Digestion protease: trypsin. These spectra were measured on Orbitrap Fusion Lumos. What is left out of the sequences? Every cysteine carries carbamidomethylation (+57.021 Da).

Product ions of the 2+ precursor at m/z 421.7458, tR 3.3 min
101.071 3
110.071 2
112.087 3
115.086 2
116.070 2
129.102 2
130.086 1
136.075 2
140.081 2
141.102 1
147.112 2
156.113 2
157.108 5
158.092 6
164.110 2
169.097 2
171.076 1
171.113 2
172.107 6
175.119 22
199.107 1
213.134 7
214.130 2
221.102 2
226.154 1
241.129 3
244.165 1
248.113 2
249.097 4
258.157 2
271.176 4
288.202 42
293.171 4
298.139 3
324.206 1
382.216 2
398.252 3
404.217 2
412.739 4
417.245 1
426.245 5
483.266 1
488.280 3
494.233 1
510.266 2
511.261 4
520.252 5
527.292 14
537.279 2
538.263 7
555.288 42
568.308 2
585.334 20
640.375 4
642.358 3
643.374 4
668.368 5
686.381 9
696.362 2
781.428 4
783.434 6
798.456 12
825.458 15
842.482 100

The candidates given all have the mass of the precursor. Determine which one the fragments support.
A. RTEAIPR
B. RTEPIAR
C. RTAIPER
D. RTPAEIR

Choice D (RTPAEIR).

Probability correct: 99%
Peak annotations:
immonium R-NH3 112.087
internal-PA-CO 141.102
y1-H2O 157.108
y1-NH3 158.092
internal-PA 169.097
internal-TP-CO 171.113
y1 175.119
internal-TP 199.107
b2-NH3 241.129
b2 258.157
y2-NH3 271.176
y2 288.202
y5++ 293.171
internal-PAE 298.139
a4 398.252
p-H2O++ 412.739
y3 417.245
b4 426.245
y4 488.280
a5 527.292
b5-H2O 537.279
b5-NH3 538.263
b5 555.288
y5-NH3 568.308
y5 585.334
a6 640.375
b6 668.368
y6 686.381
p 842.482